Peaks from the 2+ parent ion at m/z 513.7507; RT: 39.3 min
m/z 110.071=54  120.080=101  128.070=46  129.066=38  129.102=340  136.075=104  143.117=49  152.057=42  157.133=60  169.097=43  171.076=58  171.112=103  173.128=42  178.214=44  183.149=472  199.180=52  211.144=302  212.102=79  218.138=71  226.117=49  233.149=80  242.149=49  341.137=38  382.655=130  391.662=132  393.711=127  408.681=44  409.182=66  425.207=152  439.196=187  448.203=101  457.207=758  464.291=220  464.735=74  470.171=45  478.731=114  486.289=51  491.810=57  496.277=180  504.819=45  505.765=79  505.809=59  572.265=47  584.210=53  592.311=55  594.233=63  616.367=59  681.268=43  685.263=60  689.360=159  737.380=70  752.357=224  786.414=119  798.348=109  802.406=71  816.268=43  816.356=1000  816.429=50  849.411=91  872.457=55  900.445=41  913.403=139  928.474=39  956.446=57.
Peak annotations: [(233.149, "y2 +TI"), (572.265, "y5 +DHS"), (816.356, "y7 +PM[+15.9949]"), (408.681, "y7 2+"), (913.403, "y8 +P"), (457.207, "y8 2+"), (211.144, "b2 +LP"), (448.203, "b8 2+"), (752.357, "y7-CH4SO"), (798.348, "y7-H2O"), (849.411, "y8-CH4SO"), (425.207, "y8-CH4SO 2+"), (439.196, "b8-H2O 2+"), (183.149, "a2"), (584.210, "internal PM[+15.9949]DHS"), (594.233, "internal PPM[+15.9949]DH"), (681.268, "internal PPM[+15.9949]DHS"), (685.263, "internal PM[+15.9949]DHST"), (110.071, "imm H")]
Best hit: LPPM[+15.9949]DHSTI, confident
Formula: C44H71N11O15S
Monoisotopic mass: 1025.4852 Da
Precursor mass error: +1.6 ppm
Bond coverage: 5 of 8
Source protein: Calponin-2 (CNN2, Q99439)
Protein positions: 198-206
Organism: Homo sapiens
Residues the ladder does not order: P3-M4, D5-S7

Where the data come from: Organism: Homo sapiens. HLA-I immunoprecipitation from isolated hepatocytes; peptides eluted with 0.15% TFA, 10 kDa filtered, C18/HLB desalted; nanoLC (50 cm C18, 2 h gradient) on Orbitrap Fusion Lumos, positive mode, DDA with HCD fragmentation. Recorded for this sample: extract: HLA-I bound peptides (immunoprecipitation). Protease: none. The fragmentation method was HCD, and the measurements were made on Orbitrap Fusion Lumos.